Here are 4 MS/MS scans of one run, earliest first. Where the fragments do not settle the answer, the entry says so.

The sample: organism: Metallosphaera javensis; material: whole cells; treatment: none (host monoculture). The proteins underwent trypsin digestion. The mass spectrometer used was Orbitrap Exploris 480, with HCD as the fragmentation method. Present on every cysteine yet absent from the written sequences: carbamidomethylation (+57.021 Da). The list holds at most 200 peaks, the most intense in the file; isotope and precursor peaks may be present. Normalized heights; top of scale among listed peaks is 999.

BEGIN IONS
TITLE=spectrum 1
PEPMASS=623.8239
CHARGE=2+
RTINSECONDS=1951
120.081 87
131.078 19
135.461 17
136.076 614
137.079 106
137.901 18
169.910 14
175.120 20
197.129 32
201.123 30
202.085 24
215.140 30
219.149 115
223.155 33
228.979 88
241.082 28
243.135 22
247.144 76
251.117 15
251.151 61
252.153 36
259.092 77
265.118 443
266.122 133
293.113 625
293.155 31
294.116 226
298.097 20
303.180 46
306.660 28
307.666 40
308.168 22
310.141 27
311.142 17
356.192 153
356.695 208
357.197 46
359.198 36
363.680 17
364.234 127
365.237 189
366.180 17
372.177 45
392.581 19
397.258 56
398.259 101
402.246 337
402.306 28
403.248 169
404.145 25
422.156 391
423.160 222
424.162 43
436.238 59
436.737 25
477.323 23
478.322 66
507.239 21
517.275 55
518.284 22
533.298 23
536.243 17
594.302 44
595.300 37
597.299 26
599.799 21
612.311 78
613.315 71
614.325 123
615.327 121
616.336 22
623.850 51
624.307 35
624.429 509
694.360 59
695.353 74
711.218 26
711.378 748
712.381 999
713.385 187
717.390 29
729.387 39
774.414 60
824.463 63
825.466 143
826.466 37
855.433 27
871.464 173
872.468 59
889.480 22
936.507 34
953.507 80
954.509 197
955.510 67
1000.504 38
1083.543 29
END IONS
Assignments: y1 175.120 | y5 533.298 | y7 717.390 | y7^2 359.198 | y8 774.414 | y9 871.464 | y9^2 436.238 | y10 1000.504 | b2 247.144 | a2 219.149 | immonium F 120.081 | y9^2+i 436.737 | y9+i 872.468
Peptide: FVEPGPSGSITR, probability 0.75

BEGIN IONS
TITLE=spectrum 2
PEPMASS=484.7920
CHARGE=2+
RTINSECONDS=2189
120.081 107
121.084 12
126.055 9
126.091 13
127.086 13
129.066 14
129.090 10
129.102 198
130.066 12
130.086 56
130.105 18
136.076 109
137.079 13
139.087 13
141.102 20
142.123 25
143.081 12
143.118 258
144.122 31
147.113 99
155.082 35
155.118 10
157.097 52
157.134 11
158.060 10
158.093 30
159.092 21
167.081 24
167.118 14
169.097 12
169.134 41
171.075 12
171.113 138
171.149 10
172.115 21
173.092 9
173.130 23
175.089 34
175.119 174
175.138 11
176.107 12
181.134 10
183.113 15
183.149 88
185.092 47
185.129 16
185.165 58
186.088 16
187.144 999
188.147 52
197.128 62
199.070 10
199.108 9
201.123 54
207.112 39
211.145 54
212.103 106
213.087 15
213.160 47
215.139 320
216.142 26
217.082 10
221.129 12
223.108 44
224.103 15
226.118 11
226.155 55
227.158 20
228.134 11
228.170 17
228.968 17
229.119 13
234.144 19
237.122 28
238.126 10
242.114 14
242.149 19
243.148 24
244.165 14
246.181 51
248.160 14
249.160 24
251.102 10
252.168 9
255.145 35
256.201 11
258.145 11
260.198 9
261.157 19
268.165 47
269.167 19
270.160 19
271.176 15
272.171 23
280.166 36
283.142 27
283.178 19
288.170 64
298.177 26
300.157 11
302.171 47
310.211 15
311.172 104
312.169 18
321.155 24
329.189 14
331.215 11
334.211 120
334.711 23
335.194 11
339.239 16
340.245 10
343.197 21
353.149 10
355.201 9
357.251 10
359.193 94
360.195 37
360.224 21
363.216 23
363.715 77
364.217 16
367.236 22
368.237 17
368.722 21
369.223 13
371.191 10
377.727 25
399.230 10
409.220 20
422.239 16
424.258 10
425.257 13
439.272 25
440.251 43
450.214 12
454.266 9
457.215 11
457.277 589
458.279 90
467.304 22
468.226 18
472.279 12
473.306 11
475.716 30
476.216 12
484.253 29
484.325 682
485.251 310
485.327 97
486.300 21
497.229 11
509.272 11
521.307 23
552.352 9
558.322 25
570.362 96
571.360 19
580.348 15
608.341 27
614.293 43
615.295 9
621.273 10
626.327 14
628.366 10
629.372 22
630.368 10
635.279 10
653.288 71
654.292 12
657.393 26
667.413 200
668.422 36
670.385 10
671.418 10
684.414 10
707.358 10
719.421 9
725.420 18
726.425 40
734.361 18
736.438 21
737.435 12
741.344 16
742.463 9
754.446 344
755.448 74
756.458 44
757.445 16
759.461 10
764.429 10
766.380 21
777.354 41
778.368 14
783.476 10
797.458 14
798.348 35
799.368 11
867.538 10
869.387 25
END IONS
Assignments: y1 147.113 | y2 246.181 | y3 360.224 | y4 457.277 | y5 570.362 | y6 667.413 | y6^2 334.211 | y7 754.446 | y7^2 377.727 | y8 867.538 | b2 215.139 | b3 302.171 | y1-H2O 129.102 | y1-NH3 130.086 | y2-H2O 228.170 | y3-NH3 343.197 | y4-NH3 440.251 | y7-H2O 736.438 | y7-H2O^2 368.722 | b2-H2O 197.128 | a2 187.144 | int SP-CO 157.097 | int SP-H2O 167.081 | int LS-CO 173.130 | int LS-H2O 183.113 | int PL-CO 183.149 | int SP 185.092 | int LS 201.123 | int PL 211.145 | int PN 212.103 | int LSP-H2O 280.166 | int LSP 298.177 | int PNV 311.172 | int PLPN 422.239 | int LPNV 424.258 | int PLPNV 521.307 | y1-H2O+i 130.105 | a2+i 188.147 | b2+i 216.142 | y6^2+i 334.711 | y7-H2O^2+i 369.223 | y4+i 458.279 | y5+i 571.360 | y6+i 668.422 | y7-H2O+i 737.435 | y7+i 755.448 | y7+2i 756.458
Peptide: TLSPLPNVK, probability 0.99
Modified residues: none

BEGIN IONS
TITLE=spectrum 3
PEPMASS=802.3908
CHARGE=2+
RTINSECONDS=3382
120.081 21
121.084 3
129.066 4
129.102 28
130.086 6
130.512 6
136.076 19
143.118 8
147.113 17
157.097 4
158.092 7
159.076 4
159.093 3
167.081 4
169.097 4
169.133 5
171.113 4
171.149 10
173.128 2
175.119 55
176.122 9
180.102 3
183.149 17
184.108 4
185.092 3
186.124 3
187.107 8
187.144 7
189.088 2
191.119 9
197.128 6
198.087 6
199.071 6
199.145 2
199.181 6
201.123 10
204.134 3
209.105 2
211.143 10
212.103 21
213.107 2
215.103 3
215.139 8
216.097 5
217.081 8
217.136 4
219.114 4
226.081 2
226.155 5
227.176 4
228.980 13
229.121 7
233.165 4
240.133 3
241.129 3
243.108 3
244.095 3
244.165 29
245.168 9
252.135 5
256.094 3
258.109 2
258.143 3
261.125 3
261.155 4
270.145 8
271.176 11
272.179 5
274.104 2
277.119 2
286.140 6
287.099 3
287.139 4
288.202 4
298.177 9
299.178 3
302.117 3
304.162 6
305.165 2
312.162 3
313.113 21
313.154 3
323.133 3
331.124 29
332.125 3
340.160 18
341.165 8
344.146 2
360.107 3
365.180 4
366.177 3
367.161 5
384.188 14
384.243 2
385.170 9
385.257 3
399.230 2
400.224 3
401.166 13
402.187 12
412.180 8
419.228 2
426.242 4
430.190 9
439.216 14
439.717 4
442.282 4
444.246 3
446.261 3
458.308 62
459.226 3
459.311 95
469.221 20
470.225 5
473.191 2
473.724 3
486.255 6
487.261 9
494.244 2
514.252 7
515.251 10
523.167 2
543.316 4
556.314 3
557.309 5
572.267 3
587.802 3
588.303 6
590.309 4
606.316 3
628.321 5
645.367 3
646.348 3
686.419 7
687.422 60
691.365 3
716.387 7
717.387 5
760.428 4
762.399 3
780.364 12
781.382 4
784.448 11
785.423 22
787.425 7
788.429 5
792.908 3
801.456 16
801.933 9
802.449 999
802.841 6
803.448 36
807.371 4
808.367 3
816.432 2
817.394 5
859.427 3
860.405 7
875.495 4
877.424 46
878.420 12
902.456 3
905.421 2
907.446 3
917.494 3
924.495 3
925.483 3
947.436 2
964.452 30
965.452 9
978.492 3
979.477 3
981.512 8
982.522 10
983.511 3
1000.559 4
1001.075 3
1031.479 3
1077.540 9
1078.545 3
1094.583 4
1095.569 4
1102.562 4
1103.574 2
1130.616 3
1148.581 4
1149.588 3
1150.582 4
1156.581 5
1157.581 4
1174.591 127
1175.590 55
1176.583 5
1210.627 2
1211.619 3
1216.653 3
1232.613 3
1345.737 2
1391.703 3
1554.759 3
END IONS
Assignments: y1 175.119 | y3 469.221 | y6 780.364 | y7 877.424 | y7^2 439.216 | y8 964.452 | y9 1077.540 | y10 1174.591 | y10^2 587.802 | b3 216.097 | b4 331.124 | b5 430.190 | y1-NH3 158.092 | y7-NH3 860.405 | y8-NH3 947.436 | y8-H2O^2 473.724 | y10-H2O 1156.581 | b3-H2O 198.087 | b4-H2O 313.113 | b5-H2O 412.180 | int GTD-H2O 256.094 | int GTD 274.104 | int PLS 298.177 | int PPVDY 572.267 | immonium Y 136.076 | y1+i 176.122 | int PLS+i 299.178 | b4+i 332.125 | y7^2+i 439.717 | y3+i 470.225 | y7+i 878.420 | y8+i 965.452 | y9+i 1078.545 | y10-H2O+i 1157.581 | y10+i 1175.590
Peptide: GGTDVPLSPPVDYMR, probability 0.99
Modified residues: none

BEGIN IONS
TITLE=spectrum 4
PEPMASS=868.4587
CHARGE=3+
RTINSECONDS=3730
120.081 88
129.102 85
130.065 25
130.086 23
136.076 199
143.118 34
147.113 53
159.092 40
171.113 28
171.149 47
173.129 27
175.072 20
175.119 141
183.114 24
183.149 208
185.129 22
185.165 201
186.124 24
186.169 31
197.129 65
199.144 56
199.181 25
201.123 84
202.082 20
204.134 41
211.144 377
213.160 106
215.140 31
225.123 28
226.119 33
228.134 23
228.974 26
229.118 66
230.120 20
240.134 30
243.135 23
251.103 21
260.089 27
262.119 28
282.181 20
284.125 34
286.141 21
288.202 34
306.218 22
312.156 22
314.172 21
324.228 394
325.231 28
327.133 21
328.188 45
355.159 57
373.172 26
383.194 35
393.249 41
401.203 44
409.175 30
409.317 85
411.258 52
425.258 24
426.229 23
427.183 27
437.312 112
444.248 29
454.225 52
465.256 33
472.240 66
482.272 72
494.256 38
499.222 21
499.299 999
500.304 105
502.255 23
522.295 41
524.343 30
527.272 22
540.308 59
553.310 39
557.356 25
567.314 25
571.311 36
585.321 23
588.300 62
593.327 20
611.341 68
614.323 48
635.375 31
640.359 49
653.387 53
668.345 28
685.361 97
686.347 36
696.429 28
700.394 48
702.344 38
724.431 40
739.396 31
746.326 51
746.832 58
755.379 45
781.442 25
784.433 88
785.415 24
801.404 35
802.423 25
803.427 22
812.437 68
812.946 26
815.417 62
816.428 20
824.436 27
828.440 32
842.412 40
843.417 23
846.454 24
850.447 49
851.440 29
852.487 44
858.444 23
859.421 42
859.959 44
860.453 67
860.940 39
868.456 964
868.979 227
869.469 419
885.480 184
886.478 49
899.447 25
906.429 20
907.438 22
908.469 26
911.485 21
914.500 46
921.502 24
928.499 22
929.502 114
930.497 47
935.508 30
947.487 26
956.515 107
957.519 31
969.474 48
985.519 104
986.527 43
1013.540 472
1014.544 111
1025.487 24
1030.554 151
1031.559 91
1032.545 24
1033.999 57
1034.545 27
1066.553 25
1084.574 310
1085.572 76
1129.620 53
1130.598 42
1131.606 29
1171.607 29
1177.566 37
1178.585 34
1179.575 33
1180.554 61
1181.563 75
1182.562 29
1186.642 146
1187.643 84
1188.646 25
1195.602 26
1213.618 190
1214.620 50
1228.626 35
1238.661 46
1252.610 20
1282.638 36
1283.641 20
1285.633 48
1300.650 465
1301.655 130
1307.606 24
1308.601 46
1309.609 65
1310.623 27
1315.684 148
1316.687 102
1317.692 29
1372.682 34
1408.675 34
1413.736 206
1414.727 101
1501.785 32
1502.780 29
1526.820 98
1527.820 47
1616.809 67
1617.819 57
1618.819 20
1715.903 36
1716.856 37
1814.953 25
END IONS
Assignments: nothing assigned
Peptide: no peptide assigned